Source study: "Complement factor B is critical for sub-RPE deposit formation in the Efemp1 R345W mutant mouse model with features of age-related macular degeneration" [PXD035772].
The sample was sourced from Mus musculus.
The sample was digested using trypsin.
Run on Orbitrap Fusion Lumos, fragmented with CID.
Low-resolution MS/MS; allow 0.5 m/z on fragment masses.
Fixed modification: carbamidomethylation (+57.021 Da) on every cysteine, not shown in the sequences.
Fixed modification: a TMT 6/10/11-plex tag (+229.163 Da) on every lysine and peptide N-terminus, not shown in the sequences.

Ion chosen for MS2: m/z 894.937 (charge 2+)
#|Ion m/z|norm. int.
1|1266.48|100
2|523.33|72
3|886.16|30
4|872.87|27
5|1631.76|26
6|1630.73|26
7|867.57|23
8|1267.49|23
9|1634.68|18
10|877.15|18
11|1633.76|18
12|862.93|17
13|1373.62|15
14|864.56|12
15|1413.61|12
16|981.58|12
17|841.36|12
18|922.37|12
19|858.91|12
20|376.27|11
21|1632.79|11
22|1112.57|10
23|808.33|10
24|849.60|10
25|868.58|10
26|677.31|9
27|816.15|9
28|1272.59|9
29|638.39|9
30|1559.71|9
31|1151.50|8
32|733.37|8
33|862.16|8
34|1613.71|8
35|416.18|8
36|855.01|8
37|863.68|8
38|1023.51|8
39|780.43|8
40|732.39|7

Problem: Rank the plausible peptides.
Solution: {"GETCMNTQDFK": 0.99}

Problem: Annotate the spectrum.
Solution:
- 376.27: y1
- 523.33: y2
- 638.39: y3
- 867.57: y5
- 981.58: y6
- 1112.57: y7
- 1272.59: y8
- 1373.62: y9
- 416.18: b2
- 677.31: b4
- 808.33: b5
- 922.37: b6
- 1023.51: b7
- 1151.50: b8
- 1266.48: b9
- 1413.61: b10
- 780.43: a5
- 886.16: p-H2O++
- 868.58: y5 iso1
- 1267.49: b9 iso1

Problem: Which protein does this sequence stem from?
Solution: Membrane-associated guanylate kinase, WW and PDZ domain-containing protein 3 (Magi3, Q9EQJ9), residues 525 to 535.

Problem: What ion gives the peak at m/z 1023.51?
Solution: The annotation at m/z 1023.51 is b7, which stands for the first 7 residues (GETCMNT), charge 1+.

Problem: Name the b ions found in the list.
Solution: b2, b4, b5, b6, b7, b8, b9 and b10.

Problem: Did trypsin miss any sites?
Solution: Count: 0.